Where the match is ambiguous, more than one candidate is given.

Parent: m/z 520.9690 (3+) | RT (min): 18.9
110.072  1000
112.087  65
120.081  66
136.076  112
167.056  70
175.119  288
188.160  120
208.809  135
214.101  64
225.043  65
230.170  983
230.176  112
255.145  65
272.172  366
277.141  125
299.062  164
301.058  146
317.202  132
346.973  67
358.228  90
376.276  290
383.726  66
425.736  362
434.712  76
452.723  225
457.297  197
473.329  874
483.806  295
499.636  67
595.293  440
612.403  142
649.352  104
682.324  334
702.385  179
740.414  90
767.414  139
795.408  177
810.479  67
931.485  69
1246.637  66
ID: [TMT6plex]-SYDSLHRPK[TMT6plex]
Confidence: 0.99
Elemental formula: C64[13C]8H115N17[15N]2O19 | Mass error: +1.7 ppm | Share of listed intensity explained: 59% | Cleavages seen: 6 of 8 | Protein: Protein enabled homolog (ENAH, Q8N8S7) | Location: 528-536 | Species: Homo sapiens | Order taken from the database: Y2-D3, H6-R7
Peak annotations: 110.072 is imm H, 112.087 is imm R-NH3, 136.076 is imm Y, 230.170 is tag ion, 317.202 is b1, 376.276 is y1, 473.329 is y2, 483.806 is y6++, 595.293 is b3, 612.403 is y3-NH3, 682.324 is b4, 767.414 is a5, 795.408 is b5

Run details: The sample material stems from Homo sapiens. The sample: run type: fraction series; material: cells; fraction: 7. Digestion enzyme: trypsin. Fragmentation: HCD; instrument: Q Exactive HF.